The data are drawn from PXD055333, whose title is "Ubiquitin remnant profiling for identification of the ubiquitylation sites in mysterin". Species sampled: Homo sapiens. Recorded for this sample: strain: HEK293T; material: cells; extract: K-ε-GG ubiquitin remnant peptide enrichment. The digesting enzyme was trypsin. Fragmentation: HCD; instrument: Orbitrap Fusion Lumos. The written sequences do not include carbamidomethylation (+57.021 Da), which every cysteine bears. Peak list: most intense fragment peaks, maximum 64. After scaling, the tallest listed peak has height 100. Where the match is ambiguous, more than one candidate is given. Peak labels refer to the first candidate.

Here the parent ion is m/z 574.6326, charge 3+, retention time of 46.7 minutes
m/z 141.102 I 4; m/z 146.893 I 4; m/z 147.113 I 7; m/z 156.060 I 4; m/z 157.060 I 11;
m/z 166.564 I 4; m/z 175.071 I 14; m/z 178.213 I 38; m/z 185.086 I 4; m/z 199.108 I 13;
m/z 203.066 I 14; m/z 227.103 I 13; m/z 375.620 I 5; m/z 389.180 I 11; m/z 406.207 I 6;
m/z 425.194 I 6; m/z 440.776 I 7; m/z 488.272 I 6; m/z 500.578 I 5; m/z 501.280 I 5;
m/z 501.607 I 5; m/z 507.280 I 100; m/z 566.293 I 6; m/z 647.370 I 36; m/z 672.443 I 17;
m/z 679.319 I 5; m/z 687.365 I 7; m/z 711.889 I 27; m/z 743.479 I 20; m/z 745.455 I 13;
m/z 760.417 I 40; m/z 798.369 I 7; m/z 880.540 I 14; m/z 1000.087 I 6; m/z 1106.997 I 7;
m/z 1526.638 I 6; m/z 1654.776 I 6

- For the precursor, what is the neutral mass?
  (m/z − 1.00728) × 3 = 1720.876 Da.

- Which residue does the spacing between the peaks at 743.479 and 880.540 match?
  The residue mass of histidine (H) is 137.059, which matches the gap of 137.061.

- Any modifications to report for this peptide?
  Yes, as follows: a diglycine remnant of ubiquitin on K14.

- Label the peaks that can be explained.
  147.113 y(1)
672.443 y(5)
743.479 y(6)
880.540 y(7)
440.776 y(7)^2+
647.370 y(11)^2+
711.889 y(12)^2+
760.417 y(13)^2+
507.280 y(13)^3+
203.066 b(2)
175.071 a(2)

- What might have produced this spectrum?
  SDPEGENIHAGLLK(+114.04)K
Estimated confidence: 0.90
Not ruled out: SDPEGENIHAGLLKK(+114.04), probability 0.05